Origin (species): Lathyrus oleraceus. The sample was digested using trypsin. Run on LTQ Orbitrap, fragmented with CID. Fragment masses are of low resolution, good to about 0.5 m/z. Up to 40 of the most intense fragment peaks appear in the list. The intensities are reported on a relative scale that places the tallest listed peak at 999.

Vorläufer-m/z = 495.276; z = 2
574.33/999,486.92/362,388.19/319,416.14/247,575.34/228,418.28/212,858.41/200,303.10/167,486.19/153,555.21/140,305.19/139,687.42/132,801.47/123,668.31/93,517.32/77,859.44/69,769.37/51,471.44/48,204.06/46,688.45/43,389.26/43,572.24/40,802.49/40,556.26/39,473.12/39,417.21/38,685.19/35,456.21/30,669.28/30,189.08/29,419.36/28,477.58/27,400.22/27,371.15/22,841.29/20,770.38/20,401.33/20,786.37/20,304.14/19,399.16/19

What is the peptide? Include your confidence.
MGNIGVLTGK [secure]

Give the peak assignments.
204.06: y2
305.19: y3
418.28: y4
517.32: y5
574.33: y6
687.42: y7
801.47: y8
858.41: y9
189.08: b2
303.10: b3
416.14: b4
473.12: b5
572.24: b6
786.37: b8
400.22: y4-H2O
399.16: b4-NH3
456.21: b5-NH3
555.21: b6-NH3
668.31: b7-NH3
769.37: b8-NH3
388.19: a4
486.19: prec-H2O(2+)
417.21: b4 M+1
419.36: y4 M+1
575.34: y6 M+1
669.28: b7-NH3 M+1
688.45: y7 M+1
770.38: b8-NH3 M+1
802.49: y8 M+1
859.44: y9 M+1

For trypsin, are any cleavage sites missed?
None were missed.

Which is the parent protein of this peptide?
Peroxidase (KIW84_014625, A0A9D5GZU7, Pisum sativum), residues 322 to 331; it is shared, with other genes numbering 5.

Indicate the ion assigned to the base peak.
For m/z 574.33, the assignment is y6: the last 6 residues (GVLTGK), charge 1+.